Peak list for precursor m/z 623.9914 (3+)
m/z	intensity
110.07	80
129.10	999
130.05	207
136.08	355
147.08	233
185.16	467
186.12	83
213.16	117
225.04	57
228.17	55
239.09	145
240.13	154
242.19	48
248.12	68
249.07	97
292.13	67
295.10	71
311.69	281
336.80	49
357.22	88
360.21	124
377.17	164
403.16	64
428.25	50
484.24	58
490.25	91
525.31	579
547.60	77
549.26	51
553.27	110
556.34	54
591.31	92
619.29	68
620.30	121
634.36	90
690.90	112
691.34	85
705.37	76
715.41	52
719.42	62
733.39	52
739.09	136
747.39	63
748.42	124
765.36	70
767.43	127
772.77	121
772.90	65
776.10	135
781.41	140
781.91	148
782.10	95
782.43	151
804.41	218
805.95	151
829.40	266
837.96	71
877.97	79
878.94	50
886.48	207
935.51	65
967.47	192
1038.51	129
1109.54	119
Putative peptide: IVKEYQAAYGKELKDD
Confidence in the match: 99%
Chemical formula: C84H132N20O28
Calculated mass: 1868.9520 Da
Bond coverage: 12 of 15
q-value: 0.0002
Neutral mass: 1868.952 Da
Order not fixed by the main ion series: E4-Q6
Matched peaks: y2 at 249.07; y3 at 377.17; y4 at 490.25; y5 at 619.29; y6 at 747.39; y7 at 804.41; y8 at 967.47; y8++ at 484.24; y9 at 1038.51; y10 at 1109.54; y13++ at 765.36; y14++ at 829.40; y14+++ at 553.27; y15++ at 878.94; b2 at 213.16; a2 at 185.16; internal-AYG at 292.13; internal-GKEL at 428.25; internal-KEYQ at 549.26; Imm-Y at 136.08

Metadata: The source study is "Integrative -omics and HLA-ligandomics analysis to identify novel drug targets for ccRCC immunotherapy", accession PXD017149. Species sampled: Homo sapiens. The experiment did not involve protease digestion of the sample. Recorded with HCD fragmentation (instrument: LTQ Orbitrap).